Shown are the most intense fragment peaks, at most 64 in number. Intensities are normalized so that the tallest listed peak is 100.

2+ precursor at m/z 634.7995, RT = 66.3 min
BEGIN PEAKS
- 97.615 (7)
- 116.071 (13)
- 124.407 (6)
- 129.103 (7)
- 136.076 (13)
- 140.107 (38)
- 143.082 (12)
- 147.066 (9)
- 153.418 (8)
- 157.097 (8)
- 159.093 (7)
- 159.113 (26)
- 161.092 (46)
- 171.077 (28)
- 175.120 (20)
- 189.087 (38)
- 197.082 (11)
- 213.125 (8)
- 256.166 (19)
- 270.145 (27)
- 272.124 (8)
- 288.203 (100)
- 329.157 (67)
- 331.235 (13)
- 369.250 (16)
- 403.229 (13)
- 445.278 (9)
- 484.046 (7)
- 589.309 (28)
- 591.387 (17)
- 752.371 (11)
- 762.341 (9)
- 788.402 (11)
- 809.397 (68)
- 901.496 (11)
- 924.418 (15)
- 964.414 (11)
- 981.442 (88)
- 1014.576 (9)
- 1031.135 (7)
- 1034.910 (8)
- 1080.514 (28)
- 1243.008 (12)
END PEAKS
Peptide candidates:
* TSVGDGYWDLR (secure)
Modified residues: none; Theoretical neutral mass: 1267.5833 Da; Precursor mass error: +0.9 ppm; Bonds covered: 9 of 10; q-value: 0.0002; Neutral mass: 1267.584 Da
Identified fragments:
BEGIN PEAKS
- 97.615 (7) none
- 116.071 (13) none
- 124.407 (6) none
- 129.103 (7) int VG-CO
- 136.076 (13) immonium Y
- 140.107 (38) none
- 143.082 (12) none
- 147.066 (9) none
- 153.418 (8) none
- 157.097 (8) int VG
- 159.093 (7) immonium W
- 159.113 (26) none
- 161.092 (46) a(2)
- 171.077 (28) b(2)-H2O
- 175.120 (20) y(1)
- 189.087 (38) b(2)
- 197.082 (11) none
- 213.125 (8) none
- 256.166 (19) none
- 270.145 (27) b(3)-H2O
- 272.124 (8) int VGD
- 288.203 (100) y(2)
- 329.157 (67) none
- 331.235 (13) none
- 369.250 (16) none
- 403.229 (13) y(3)
- 445.278 (9) none
- 484.046 (7) none
- 589.309 (28) y(4)
- 591.387 (17) none
- 752.371 (11) y(5)
- 762.341 (9) none
- 788.402 (11) none
- 809.397 (68) y(6)
- 901.496 (11) none
- 924.418 (15) y(7)
- 964.414 (11) y(8)-NH3
- 981.442 (88) y(8)
- 1014.576 (9) none
- 1031.135 (7) none
- 1034.910 (8) none
- 1080.514 (28) y(9)
- 1243.008 (12) none
END PEAKS

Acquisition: The biological source of the sample is Mus musculus. Sample details: strain: 3T3-L1; material: differentiating adipocyte cells; extract: acetyl-lysine peptide immunoaffinity enrichment. Proteolytic enzyme: trypsin. The experiment used Q Exactive HF as its mass spectrometer.